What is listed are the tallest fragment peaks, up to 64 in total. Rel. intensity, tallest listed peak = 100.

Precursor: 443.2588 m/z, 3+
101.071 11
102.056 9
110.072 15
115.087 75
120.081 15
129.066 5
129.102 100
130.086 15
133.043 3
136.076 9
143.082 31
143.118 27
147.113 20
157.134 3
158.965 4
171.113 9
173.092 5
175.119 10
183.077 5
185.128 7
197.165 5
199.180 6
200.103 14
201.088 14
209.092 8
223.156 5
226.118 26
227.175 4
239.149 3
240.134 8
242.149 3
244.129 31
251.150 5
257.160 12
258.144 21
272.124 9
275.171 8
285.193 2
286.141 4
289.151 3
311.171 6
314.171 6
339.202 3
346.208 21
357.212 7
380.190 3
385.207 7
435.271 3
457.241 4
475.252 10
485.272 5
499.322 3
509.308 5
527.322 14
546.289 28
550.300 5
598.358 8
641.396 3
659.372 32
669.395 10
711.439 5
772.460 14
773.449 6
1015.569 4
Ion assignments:
m/z 129.10: y_1-H2O
m/z 115.09: a_2
m/z 659.37: y_6
m/z 143.08: b_2
m/z 546.29: y_5
m/z 346.21: y_3
m/z 258.14: y_2-NH3
m/z 147.11: y_1
m/z 130.09: y_1-NH3
m/z 772.46: y_7
m/z 200.10: b_3
m/z 257.16: y_2-H2O
m/z 101.07: imm(Q)
m/z 475.25: y_4
m/z 669.40: b_7
m/z 102.06: imm(E)
m/z 272.12: internal AEA
m/z 275.17: y_2
m/z 385.21: internal IAEA
m/z 357.21: internal LDK
m/z 314.17: internal IAE
m/z 457.24: y_4-H2O
m/z 286.14: internal GLD
m/z 1015.57: y_9
m/z 641.40: a_7
m/z 242.15: internal AGL
Top hit: AAGLDKIIAEAQK
Estimated confidence: 99%
Calculated monoisotopic mass: 1326.7507 Da; Error: +2.9 ppm; Intensity explained: 61%; Bond coverage: 10 of 12; Residues whose order the peaks leave open: D5-K6

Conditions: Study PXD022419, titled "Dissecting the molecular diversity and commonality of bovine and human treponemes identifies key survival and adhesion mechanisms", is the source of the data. Experimental condition: material: cell pellet. Digest: trypsin. Mass spectrometer used: Q Exactive.